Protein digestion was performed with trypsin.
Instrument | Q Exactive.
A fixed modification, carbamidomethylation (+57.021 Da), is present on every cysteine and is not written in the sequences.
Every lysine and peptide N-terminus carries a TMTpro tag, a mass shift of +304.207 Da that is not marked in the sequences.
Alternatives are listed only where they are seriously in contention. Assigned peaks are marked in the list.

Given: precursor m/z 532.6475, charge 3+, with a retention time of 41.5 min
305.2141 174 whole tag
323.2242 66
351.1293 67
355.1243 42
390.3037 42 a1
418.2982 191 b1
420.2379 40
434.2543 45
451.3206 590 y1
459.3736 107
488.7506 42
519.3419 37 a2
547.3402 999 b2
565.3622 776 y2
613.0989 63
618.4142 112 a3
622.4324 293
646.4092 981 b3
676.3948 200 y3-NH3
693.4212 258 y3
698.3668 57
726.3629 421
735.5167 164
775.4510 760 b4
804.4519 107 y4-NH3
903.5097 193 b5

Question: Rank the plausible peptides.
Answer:
#1 LEVEQQNK 99%

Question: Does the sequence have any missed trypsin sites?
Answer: None were missed.

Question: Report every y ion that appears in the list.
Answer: y1, y2 and y3.

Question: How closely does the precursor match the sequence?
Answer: The m/z should be 532.6465 in theory, so the error is +1.9 ppm.